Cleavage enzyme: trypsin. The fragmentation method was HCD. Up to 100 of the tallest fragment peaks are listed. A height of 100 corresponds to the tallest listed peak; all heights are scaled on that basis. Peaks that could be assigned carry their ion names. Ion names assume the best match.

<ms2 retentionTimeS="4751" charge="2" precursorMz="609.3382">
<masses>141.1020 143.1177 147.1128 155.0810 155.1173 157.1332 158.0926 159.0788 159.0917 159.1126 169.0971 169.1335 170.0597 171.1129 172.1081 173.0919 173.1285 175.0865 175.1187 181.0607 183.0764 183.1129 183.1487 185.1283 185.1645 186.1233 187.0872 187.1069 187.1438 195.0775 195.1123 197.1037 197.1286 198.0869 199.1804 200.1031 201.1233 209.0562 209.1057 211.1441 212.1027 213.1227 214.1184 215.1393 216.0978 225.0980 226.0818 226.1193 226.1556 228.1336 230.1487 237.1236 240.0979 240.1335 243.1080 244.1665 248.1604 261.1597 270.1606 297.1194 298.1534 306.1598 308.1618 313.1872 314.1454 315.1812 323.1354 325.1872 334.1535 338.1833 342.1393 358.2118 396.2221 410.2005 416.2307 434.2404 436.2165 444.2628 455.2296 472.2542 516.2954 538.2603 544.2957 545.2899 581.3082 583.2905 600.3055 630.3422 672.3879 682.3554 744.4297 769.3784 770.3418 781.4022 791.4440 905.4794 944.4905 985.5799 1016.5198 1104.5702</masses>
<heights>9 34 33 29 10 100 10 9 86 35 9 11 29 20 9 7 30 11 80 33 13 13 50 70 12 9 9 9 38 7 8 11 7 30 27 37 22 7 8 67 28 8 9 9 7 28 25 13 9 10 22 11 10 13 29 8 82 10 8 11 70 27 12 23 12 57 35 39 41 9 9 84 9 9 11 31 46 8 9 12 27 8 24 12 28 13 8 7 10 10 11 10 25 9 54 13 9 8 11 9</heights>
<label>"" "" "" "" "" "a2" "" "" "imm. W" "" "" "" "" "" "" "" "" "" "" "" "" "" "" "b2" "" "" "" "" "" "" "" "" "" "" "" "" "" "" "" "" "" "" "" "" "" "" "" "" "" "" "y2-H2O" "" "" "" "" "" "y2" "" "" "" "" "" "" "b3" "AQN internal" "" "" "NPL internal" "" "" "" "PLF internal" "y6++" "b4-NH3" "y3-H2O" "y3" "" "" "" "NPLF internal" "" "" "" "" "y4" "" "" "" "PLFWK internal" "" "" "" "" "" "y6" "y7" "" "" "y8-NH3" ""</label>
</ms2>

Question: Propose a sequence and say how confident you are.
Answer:
  LAQNPLFWKT (0.99)

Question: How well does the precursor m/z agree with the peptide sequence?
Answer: The deviation from the calculated m/z of 609.3375 is +1.2 ppm.

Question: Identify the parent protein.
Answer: Protein Hikeshi (HIKESHI, F6T775), residues 130 to 139.

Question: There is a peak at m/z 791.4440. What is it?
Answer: m/z 791.4440 is y6: the last 6 residues (PLFWKT), charge 1+.

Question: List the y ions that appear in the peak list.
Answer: y2, y3, y4, y6 and y7.